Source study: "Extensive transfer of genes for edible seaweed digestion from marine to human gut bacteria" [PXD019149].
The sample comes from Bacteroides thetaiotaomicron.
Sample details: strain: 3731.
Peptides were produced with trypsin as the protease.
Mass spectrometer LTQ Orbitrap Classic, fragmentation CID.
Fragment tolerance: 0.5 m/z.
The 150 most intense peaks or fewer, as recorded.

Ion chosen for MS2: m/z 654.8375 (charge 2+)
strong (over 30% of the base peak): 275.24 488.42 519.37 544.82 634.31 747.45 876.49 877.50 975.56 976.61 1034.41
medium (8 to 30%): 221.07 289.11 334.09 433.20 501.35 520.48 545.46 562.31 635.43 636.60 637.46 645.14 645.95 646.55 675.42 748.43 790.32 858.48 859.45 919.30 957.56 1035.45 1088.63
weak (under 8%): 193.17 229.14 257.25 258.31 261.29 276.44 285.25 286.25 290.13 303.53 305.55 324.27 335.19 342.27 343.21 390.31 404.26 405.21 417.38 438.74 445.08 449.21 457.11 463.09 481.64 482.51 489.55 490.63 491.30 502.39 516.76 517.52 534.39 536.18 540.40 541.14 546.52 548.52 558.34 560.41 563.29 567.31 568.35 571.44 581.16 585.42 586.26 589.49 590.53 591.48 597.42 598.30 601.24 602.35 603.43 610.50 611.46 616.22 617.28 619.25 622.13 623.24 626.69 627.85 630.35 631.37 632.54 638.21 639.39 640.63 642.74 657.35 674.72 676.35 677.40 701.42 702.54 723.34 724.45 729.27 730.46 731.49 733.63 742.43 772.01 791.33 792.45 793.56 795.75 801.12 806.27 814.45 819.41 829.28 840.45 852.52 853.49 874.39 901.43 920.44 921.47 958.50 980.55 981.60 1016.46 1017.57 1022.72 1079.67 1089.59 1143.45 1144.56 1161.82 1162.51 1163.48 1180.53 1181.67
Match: GYIVEIDEDKK
ID confidence: almost certain, 99%
Mods: none
Mass error: -0.3 ppm
Bond coverage: 9 of 10
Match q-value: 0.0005
Precursor neutral mass: 1307.660 Da
Order not shown by the fragments: G1-Y2
Interpreted peaks: 193.17 -> a2, 221.07 -> b2, 257.25 -> y2-H2O, 275.24 -> y2, 334.09 -> b3, 390.31 -> y3, 433.20 -> b4, 488.42 -> y8++, 501.35 -> y4-H2O, 519.37 -> y4, 520.48 -> y4 iso1, 544.82 -> y9++, 562.31 -> b5, 563.29 -> b5 iso1, 634.31 -> y5, 635.43 -> y5 iso1, 657.35 -> b6-H2O, 675.42 -> b6, 676.35 -> b6 iso1, 747.45 -> y6, 748.43 -> y6 iso1, 790.32 -> b7, 791.33 -> b7 iso1, 858.48 -> y7-H2O, 876.49 -> y7, 877.50 -> y7 iso1, 901.43 -> b8-H2O, 957.56 -> y8-H2O, 975.56 -> y8, 976.61 -> y8 iso1, 1016.46 -> b9-H2O, 1017.57 -> b9-H2O iso1, 1034.41 -> b9, 1035.45 -> b9 iso1, 1088.63 -> y9, 1089.59 -> y9 iso1, 1144.56 -> b10-H2O, 1162.51 -> b10, 1163.48 -> b10 iso1